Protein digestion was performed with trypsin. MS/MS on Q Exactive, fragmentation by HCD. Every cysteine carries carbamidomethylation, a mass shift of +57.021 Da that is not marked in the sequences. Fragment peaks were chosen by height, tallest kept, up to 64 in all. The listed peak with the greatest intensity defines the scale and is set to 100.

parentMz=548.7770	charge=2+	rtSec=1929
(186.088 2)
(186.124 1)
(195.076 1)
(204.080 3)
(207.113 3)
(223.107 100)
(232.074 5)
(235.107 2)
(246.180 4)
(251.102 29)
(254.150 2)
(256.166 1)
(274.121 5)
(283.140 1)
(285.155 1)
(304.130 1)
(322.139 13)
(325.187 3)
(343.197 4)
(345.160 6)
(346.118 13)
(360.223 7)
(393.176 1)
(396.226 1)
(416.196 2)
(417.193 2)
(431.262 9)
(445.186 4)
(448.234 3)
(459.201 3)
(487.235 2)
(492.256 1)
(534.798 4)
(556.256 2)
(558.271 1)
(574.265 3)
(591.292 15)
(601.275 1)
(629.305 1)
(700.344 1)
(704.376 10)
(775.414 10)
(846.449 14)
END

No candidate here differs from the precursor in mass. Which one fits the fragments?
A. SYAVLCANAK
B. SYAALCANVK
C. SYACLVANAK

Answer: B
b and y ions that find a matching peak: 4 for A, 10 for B and 4 for C.

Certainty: 99%
Matched peaks:
223.107 a2
251.102 b2
591.292 y5
846.449 y8
322.139 b3
346.118 int(CAN)
704.376 y6
775.414 y7
431.262 y4
360.223 y3
345.160 int(ALC)
232.074 int(CA)
274.121 int(LC)
445.186 int(CANV)
343.197 y3-NH3
246.180 y2
459.201 int(LCAN)
207.113 int(YA-CO)
574.265 y5-NH3
204.080 int(CA-CO)
416.196 int(AALC)
235.107 int(YA)
186.088 int(AN)
304.130 b3-H2O
256.166 int(AAL)
285.155 int(ANV)
393.176 b4